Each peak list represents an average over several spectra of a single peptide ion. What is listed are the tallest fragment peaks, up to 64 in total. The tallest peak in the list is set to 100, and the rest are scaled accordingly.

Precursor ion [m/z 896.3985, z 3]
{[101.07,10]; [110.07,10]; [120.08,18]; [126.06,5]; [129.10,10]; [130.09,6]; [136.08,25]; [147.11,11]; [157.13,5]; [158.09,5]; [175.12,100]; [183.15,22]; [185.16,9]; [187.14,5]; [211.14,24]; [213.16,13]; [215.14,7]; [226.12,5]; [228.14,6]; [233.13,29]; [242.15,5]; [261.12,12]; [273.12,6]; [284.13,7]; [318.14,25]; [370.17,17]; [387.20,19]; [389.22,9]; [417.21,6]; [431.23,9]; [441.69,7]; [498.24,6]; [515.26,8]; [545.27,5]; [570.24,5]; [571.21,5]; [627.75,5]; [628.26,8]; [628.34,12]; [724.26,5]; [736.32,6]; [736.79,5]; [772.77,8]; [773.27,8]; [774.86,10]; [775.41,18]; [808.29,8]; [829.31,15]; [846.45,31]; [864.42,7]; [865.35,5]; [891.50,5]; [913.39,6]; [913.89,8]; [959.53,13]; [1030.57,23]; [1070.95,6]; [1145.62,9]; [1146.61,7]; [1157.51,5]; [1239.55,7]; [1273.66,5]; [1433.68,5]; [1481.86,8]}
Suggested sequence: LPYGVQADEQDC[Carbamidomethyl]QDAIAFIQPDR with a potassium ion in place of a proton (+37.956 Da); the site is not settled (confident)
Taxon: Escherichia coli
Assignments:
{[101.07,10] <Imm-Q>; [110.07,10] <unknown>; [120.08,18] <Imm-F>; [126.06,5] <unknown>; [129.10,10] <unknown>; [130.09,6] <unknown>; [136.08,25] <Imm-Y>; [147.11,11] <unknown>; [157.13,5] <unknown>; [158.09,5] <y1-NH3>; [175.12,100] <y1>; [183.15,22] <a2>; [185.16,9] <unknown>; [187.14,5] <unknown>; [211.14,24] <b2>; [213.16,13] <unknown>; [215.14,7] <unknown>; [226.12,5] <QP internal>; [228.14,6] <VQ internal>; [233.13,29] <PY-CO internal>; [242.15,5] <IQ internal>; [261.12,12] <PY internal>; [273.12,6] <y2-NH3>; [284.13,7] <unknown>; [318.14,25] <PYG internal>; [370.17,17] <y3-NH3>; [387.20,19] <y3>; [389.22,9] <FIQ internal>; [417.21,6] <PYGV internal>; [431.23,9] <b4>; [441.69,7] <unknown>; [498.24,6] <y4-NH3>; [515.26,8] <y4>; [545.27,5] <PYGVQ internal>; [570.24,5] <unknown>; [571.21,5] <unknown>; [627.75,5] <unknown>; [628.26,8] <unknown>; [628.34,12] <y5>; [724.26,5] <unknown>; [736.32,6] <unknown>; [736.79,5] <unknown>; [772.77,8] <unknown>; [773.27,8] <unknown>; [774.86,10] <y13²⁺>; [775.41,18] <y6>; [808.29,8] <unknown>; [829.31,15] <unknown>; [846.45,31] <y7>; [864.42,7] <unknown>; [865.35,5] <b8-NH3>; [891.50,5] <unknown>; [913.39,6] <unknown>; [913.89,8] <unknown>; [959.53,13] <y8>; [1030.57,23] <y9>; [1070.95,6] <y18-NH3²⁺>; [1145.62,9] <unknown>; [1146.61,7] <unknown>; [1157.51,5] <y20²⁺>; [1239.55,7] <unknown>; [1273.66,5] <y11>; [1433.68,5] <y12>; [1481.86,8] <unknown>}

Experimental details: Sample: Escherichia coli. For these spectra the fragmentation method was HCD.